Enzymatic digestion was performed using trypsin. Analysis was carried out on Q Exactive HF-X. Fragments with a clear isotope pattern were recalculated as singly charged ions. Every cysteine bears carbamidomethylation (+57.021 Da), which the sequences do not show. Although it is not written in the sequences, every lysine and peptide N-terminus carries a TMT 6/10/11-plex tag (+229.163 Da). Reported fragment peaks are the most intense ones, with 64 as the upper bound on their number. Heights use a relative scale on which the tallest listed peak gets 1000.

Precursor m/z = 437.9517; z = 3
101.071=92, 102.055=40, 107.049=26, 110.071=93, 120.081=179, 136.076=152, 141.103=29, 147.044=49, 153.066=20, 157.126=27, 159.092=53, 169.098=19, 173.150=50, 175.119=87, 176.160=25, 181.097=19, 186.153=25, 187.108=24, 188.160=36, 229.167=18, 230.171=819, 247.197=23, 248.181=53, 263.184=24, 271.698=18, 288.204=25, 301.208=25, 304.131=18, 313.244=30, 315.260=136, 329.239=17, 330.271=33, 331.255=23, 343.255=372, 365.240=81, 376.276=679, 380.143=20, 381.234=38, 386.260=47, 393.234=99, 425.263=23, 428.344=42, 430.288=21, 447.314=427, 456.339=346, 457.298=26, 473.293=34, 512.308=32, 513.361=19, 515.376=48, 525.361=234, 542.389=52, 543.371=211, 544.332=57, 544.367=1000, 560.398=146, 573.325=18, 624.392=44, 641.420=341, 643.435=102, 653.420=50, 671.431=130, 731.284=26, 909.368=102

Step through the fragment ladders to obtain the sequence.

The neutral mass calculated from the precursor m/z 437.9517 and charge 3+ is 1310.833 Da.

y series, read from the C-terminus, beginning at water plus a proton (19.018):
y1 376.276: +357.258 = K(+229.16)
y2 447.314: +71.038 = A
y3 544.367: +97.053 = P
y4 641.420: +97.053 = P
Last y -> MH+ (whole peptide): 670.42 = an open gap

We read the b series from the N-terminus, starting from a proton (1.007):
b1 343.255: +342.248 = L/I with the terminal +229.16
b2 456.339: +113.084 = L/I
b3 543.371: +87.032 = S
b4 671.431: +128.060 = Q

The match is LLSQPPAK (calculated mass 1310.833 Da). The ladders do not distinguish L from I.

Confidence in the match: 0.99
Explained peaks:
- Q immonium, 101.071
- PA-CO internal, 141.103
- PA internal, 169.098
- tag ion, 230.171
- a1, 315.260
- b1, 343.255
- y1, 376.276
- a2, 428.344
- y2-NH3, 430.288
- y2, 447.314
- b2, 456.339
- a3, 515.376
- b3-H2O, 525.361
- b3, 543.371
- y3, 544.367
- y4-NH3, 624.392
- y4, 641.420
- a4, 643.435
- b4-H2O, 653.420
- b4, 671.431